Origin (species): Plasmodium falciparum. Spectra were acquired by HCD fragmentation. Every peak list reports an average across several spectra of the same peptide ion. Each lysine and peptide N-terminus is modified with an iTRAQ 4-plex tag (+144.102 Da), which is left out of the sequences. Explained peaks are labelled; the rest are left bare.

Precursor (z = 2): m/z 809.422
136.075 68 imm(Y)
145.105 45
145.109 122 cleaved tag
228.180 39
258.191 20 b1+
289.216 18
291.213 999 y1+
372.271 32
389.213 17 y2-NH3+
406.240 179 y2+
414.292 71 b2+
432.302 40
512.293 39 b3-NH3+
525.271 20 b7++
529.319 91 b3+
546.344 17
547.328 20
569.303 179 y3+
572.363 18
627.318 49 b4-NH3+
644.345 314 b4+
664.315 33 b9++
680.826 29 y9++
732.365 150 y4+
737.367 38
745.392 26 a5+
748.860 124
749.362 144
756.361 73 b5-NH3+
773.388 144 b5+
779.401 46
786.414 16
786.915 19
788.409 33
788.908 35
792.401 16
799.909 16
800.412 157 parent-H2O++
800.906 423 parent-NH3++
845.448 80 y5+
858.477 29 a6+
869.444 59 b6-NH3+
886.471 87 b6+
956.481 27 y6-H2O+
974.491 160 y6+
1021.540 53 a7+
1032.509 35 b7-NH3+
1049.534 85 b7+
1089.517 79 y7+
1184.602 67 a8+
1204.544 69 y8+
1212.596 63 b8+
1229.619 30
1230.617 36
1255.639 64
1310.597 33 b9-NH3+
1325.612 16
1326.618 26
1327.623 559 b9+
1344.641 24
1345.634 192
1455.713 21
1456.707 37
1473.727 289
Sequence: IRDDEIYYDK - high, 99%
Modifications: only the fixed ones; Theoretical neutral mass: 1616.8290 Da; Order taken from the database: none